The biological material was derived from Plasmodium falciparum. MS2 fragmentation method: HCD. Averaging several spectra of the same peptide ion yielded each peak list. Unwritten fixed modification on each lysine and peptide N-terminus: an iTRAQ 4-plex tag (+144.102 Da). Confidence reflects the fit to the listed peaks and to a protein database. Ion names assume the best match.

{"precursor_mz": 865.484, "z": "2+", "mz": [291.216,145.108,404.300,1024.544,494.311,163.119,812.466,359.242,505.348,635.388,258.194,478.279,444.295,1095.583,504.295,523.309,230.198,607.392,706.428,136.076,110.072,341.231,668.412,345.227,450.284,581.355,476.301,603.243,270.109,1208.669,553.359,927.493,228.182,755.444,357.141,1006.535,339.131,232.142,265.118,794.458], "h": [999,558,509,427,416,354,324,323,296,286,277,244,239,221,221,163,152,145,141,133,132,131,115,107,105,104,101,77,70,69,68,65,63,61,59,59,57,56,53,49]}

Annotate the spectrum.
291.216,y1 +K
404.300,y2 +L
505.348,y3 +T
668.412,y4 +Y
755.444,y5 +S
812.466,y6 +G
927.493,y7 +D
1024.544,y8 +P
1095.583,y9 +A
1208.669,y10 +I
258.194,b1 +L
359.242,b2 +T
635.388,b4 +YI
706.428,b5 +A
794.458,y6-H2O
1006.535,y8-H2O
341.231,b2-H2O
504.295,b3-H2O
230.198,a1
494.311,a3
607.392,a4
265.118,int(TY)
270.109,int(PDG)
357.141,int(PDGS)
136.076,Imm-Y
145.108,intact tag

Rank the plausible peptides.
LTYIAPDGSYTLK
Certainty: confident
Next best: none

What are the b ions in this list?
b1, b2, b4 and b5.

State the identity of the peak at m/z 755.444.
The peak at m/z 755.444 is y5: the last 5 residues (SYTLK), charge 1+.

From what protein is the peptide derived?
V-type proton ATPase catalytic subunit A (vapA, Q76NM6), residues 170 to 182.